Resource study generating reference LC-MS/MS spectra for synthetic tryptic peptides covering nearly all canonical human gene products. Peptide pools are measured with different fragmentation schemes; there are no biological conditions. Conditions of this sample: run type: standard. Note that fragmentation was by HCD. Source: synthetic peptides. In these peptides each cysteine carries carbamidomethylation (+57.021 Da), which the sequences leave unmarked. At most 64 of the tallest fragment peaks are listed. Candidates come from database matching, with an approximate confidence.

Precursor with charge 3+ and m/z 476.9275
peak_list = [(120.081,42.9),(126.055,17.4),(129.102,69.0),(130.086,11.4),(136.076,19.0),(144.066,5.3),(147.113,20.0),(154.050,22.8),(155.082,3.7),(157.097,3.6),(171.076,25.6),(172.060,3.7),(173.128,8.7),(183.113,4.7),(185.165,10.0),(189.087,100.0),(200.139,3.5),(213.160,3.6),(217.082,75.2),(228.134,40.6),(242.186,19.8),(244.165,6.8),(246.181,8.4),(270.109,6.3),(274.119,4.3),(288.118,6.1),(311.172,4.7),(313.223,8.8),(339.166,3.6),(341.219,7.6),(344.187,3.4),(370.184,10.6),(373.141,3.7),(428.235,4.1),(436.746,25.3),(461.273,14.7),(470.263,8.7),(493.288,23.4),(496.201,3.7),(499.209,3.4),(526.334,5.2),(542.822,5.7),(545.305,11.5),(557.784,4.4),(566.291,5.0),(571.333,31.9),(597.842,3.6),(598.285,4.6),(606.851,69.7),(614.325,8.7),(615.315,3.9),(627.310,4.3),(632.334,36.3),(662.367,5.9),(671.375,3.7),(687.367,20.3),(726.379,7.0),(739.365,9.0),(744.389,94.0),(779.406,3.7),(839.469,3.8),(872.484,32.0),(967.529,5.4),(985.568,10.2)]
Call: SEAGVLKGPESQVK (confidence 99%)
Mass error: -0.9 ppm
Measured neutral mass: 1427.761 Da
Order not shown by the fragments: S11-Q12
Fragment assignments: 129.102 (y1-H2O) | 130.086 (y1-NH3) | 147.113 (y1) | 155.082 (int GP) | 157.097 (int GV) | 185.165 (int VL-CO) | 189.087 (a2) | 200.139 (int QV-CO) | 213.160 (int VL) | 217.082 (b2) | 228.134 (int QV) | 242.186 (int LK) | 246.181 (y2) | 270.109 (b3-H2O) | 288.118 (b3) | 341.219 (int AGVL) | 344.187 (y6++) | 428.235 (y8-NH3++) | 436.746 (y8++) | 461.273 (y4) | 493.288 (y9++) | 542.822 (y10++) | 571.333 (y11++) | 597.842 (y12-H2O++) | 606.851 (y12++) | 662.367 (y13-H2O++) | 671.375 (y13++) | 687.367 (y6) | 726.379 (y7-H2O) | 744.389 (y7) | 839.469 (b9) | 872.484 (y8) | 985.568 (y9)